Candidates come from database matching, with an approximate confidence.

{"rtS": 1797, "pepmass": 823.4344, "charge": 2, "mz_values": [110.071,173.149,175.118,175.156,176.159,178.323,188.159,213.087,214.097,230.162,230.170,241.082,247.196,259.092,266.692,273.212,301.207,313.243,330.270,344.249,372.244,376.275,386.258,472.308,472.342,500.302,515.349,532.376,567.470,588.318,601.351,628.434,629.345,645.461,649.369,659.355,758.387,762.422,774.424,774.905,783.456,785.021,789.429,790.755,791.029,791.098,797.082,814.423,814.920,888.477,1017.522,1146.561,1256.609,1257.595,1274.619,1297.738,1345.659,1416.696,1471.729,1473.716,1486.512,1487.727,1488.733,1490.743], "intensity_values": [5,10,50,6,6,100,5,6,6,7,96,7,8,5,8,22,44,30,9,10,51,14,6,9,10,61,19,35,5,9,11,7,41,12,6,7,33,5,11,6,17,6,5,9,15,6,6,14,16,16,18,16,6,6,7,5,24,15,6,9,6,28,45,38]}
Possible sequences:
#1 [+229.1629]-AAQEEY[+79.9663]IK[+229.1629]R (very likely, 90%)
Modifications: a TMT 6/10/11-plex tag on the N-terminus, phosphorylation on Y6 and a TMT 6/10/11-plex tag on K8 | Calculated monoisotopic mass: 1644.8642 Da | Matched intensity: 51% | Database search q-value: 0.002
Peak labels:
175.118 → y1 +R
532.376 → y2 +K[+229.1629]
645.461 → y3 +I
1017.522 → y5 +EY[+79.9663]
1345.659 → y8 +AQE
301.207 → b1 +[+229.1629]-A
372.244 → b2 +A
500.302 → b3 +Q
629.345 → b4 +E
758.387 → b5 +E
515.349 → y2-NH3
628.434 → y3-NH3
1257.595 → y7-NH3
273.212 → a1
344.249 → a2
472.308 → a3
601.351 → a4
814.920 → p-NH3 2+
241.082 → int(EE-H2O)
259.092 → int(EE)
230.170 → cleaved tag

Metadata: The sample material stems from Mus musculus. Sample conditions: strain: C57BL/6J; material: quadriceps muscle; extract: TiO2 phosphopeptide enrichment (acetyl-lysine flow-through); sex: female; mixed groups: young, aged, aged + Corylin, pooled reference. The enzyme used for digestion was trypsin. Acquisition was done on Orbitrap Fusion Lumos.